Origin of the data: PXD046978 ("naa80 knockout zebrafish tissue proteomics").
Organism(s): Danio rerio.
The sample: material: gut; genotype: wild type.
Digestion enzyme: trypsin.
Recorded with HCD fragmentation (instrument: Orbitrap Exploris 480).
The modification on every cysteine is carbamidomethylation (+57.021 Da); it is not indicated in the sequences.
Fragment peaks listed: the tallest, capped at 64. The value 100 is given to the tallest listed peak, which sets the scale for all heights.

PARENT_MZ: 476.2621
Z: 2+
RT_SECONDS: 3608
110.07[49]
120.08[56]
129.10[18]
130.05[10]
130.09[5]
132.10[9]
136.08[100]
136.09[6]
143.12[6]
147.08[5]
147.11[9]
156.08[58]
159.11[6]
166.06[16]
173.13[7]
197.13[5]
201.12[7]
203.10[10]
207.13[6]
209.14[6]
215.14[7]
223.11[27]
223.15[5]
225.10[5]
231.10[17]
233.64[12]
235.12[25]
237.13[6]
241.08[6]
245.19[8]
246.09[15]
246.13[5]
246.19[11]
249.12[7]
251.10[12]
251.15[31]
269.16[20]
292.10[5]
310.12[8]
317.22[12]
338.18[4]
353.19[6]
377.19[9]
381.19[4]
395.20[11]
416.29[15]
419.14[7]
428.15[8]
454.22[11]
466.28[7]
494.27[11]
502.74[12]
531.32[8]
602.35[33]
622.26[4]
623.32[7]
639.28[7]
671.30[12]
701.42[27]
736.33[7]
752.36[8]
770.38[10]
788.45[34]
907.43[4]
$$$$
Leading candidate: YSVADVGLK [0.99]
Formula: C43H70N10O14
Share of listed intensity explained: 33%
Bond coverage: 7 of 8
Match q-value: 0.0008
Ions assigned: 129.10 y1-H2O; 130.09 y1-NH3; 136.08 Imm-Y; 147.11 y1; 223.11 a2; 251.10 b2; 317.22 y3; 416.29 y4; 531.32 y5; 602.35 y6; 701.42 y7; 788.45 y8